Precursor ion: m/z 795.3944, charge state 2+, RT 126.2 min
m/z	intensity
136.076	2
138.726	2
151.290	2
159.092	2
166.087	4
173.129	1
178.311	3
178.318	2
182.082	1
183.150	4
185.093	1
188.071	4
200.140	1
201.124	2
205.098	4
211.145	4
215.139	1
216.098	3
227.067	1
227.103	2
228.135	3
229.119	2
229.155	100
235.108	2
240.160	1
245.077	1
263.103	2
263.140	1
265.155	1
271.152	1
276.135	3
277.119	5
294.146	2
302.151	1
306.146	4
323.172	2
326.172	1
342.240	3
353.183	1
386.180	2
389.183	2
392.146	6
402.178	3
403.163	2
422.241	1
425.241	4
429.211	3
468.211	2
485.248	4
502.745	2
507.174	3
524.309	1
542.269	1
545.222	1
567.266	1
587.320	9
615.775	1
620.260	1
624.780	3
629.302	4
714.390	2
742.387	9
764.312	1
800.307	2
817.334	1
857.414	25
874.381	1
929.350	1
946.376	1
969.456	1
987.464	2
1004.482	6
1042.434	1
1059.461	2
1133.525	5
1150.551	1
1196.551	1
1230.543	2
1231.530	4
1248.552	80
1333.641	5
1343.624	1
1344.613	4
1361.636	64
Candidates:
* NRDVGSLDFEDLPL, near certain
Formula: C69H108N18O25; Calculated mass: 1588.7733 Da; Bonds covered: 11 of 13; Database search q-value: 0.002; Protein's organism: Homo sapiens; Order taken from the database: N1-R2, P13-L14
Assigned peaks:
int. SL-CO 173.129
int. SL 201.124
y2-H2O 211.145
int. ED-H2O 227.067
int. LD 229.119
y2 229.155
int. DF-CO 235.108
int. ED 245.077
int. DF 263.103
b2 271.152
int. FE 277.119
int. DLP 326.172
y3 342.240
b3 386.180
int. DFE 392.146
b8²⁺ 429.211
b4 485.248
b9²⁺ 502.745
int. DFED 507.174
b5 542.269
b10²⁺ 567.266
b11-H2O²⁺ 615.775
b11²⁺ 624.780
b6 629.302
a7 714.390
b7 742.387
b8 857.414
b9-NH3 987.464
b9 1004.482
b10 1133.525
b11-H2O 1230.543
b11-NH3 1231.530
b11 1248.552
a12 1333.641
b12-H2O 1343.624
b12-NH3 1344.613
b12 1361.636

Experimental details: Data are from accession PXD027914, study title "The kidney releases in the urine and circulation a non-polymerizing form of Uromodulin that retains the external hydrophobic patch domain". The biological material was derived from Homo sapiens. For digestion, chymotrypsin was used. Dissociation method: HCD.